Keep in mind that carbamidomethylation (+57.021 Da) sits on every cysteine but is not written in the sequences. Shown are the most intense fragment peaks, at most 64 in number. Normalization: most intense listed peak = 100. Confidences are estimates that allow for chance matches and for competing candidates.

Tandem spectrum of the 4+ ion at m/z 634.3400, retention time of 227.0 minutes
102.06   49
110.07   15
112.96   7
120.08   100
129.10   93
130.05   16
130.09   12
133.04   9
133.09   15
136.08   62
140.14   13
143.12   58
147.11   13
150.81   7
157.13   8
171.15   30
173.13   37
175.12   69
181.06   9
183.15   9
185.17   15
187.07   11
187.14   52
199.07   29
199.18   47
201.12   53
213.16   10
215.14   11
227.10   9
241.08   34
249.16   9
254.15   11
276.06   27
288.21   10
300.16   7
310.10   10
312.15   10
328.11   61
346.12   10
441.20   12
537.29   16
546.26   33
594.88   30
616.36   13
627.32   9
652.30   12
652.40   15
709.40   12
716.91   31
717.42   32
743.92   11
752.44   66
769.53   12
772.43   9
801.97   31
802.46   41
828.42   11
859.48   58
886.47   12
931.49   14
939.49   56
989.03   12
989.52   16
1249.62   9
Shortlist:
- (ac)-SESLVVCDVAEDLVEKLRKFR (very strong, 99%)
Chemical formula: C110H184N30O36S
Theoretical neutral mass: 2533.3210 Da
Mass error: +3.9 ppm
Explained intensity: 54%
Organism: Homo sapiens
Precursor neutral mass: 2533.331 Da
Order not shown by the fragments: E2-S3, L4-V5, L13-F20
Peaks accounted for: imm(F) 120.08, y1 175.12, y12^2 752.44, b3-H2O 328.11, y14^2 859.48, y15^2 939.49, int(SL) 201.12, a1 102.06, y13^2 M+1 802.46, int(SL-CO) 173.13, b2-H2O 241.08, y13^2 801.97, y11^2 716.91, y9^2 594.88, int(CD) 276.06, y16^2 M+1 989.52, b1 130.05, int(LV-CO) 185.17, y10^2 652.40, b4-H2O 441.20, y16^2 989.03, y12-NH3^2 743.92, b3 346.12, int(LV) 213.16, imm(C(cam)) 133.04, int(VAE) 300.16

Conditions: This one is from Homo sapiens. Sample details: material: primary fibroblasts; treatment: untreated control; extract: cytoplasmic fraction; method: LC-MS/MS data-dependent, Q Exactive, label-free. Digested with trypsin. The peptide ions were fragmented by HCD.